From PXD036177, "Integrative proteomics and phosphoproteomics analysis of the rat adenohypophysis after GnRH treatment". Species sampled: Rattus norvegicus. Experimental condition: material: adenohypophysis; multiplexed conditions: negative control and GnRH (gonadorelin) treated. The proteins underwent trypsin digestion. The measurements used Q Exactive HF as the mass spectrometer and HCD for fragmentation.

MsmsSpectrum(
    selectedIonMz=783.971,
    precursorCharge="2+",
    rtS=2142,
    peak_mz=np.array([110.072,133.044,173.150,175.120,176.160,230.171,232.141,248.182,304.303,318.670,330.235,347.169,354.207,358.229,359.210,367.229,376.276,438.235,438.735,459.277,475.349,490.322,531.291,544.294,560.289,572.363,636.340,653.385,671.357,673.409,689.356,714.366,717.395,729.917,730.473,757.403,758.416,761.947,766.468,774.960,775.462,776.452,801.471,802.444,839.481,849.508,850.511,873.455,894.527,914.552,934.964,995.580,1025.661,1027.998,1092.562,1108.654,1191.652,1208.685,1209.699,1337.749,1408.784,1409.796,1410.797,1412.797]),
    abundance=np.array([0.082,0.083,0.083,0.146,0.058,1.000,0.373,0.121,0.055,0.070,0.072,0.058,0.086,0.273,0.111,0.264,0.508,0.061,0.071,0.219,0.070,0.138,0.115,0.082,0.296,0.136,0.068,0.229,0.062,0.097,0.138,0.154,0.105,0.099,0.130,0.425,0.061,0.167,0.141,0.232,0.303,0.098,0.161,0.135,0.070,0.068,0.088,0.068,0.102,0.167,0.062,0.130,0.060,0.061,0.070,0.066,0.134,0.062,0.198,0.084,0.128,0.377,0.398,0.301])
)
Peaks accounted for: y1+ +K[+229.1629] = 376.276, y2+ +N = 490.322, y3+ +Y = 653.385, y4+ +I = 766.468, y5+ +Q = 894.527, y6+ +T = 995.580, y7+ +L = 1108.654, y8+ +T = 1209.699, b1+ +[+229.1629]-Q = 358.229, b2+ +T = 459.277, b3+ +L = 572.363, b4+ +T = 673.409, b5+ +Q = 801.471, b6+ +I = 914.552, b8+ +YN = 1191.652, a1+ = 330.235, precursor-H2O++ = 774.960, precursor-NH3++ = 775.462, tag ion = 230.171
Candidate sequences:
1. [+229.1629]-QTLTQIYNK[+229.1629], probability 0.99
Calculated monoisotopic mass: 1565.9183 Da | Explained intensity: 42% | Bonds covered: 8 of 8 | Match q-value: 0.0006 | Termini: one end was not made by the enzyme | Order taken from the database: none